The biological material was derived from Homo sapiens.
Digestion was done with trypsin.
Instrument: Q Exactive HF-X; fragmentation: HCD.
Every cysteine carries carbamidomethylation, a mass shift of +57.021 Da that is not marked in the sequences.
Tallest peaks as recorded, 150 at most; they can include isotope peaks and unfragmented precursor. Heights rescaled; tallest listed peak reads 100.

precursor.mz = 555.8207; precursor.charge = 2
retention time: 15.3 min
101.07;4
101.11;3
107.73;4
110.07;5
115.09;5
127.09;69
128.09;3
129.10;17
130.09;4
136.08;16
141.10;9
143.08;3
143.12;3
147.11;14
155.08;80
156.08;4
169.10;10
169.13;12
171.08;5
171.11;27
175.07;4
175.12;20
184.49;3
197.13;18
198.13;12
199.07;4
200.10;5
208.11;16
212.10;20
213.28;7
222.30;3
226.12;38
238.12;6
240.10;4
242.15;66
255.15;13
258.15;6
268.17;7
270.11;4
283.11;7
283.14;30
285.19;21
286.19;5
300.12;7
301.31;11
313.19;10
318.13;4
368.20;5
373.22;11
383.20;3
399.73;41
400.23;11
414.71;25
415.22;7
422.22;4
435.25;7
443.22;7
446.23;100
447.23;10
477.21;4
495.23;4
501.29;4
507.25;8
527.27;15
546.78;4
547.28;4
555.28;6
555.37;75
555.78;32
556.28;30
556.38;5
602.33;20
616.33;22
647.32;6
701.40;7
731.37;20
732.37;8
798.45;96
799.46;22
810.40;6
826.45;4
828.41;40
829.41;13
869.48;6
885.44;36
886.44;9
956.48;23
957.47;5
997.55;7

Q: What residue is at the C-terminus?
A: Arginine, i.e. R.

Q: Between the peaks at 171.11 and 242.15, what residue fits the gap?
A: Measured gap 71.04 versus residue mass 71.04: a match to alanine (A).

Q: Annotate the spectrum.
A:
mz,ion
175.12,y_1+
373.22,y_3+
501.29,y_4+
602.33,y_5+
701.40,y_6+
798.45,y_7+
399.73,y_7++
869.48,y_8+
435.25,y_8++
997.55,y_10+
171.11,b_2+
242.15,b_3+
313.19,b_4+
143.12,a_2+
285.19,a_4+
200.10,GAA internal
268.17,APV internal
101.07,Imm-Q
286.19,a_4+ isotope
400.23,y_7++ isotope
799.46,y_7+ isotope

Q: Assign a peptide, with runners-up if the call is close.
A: LGAAPVTQPTR (prob. 0.99)

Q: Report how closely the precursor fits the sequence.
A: Computed m/z 555.8169, giving +6.8 ppm error.

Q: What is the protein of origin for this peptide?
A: Collagen alpha-1(XVI) chain (COL16A1, Q07092), residues 79 to 89.

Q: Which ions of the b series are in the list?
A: b2, b3 and b4.

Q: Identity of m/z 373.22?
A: The ion at m/z 373.22 is y_3+, corresponding to the last 3 residues (PTR), charge 1+.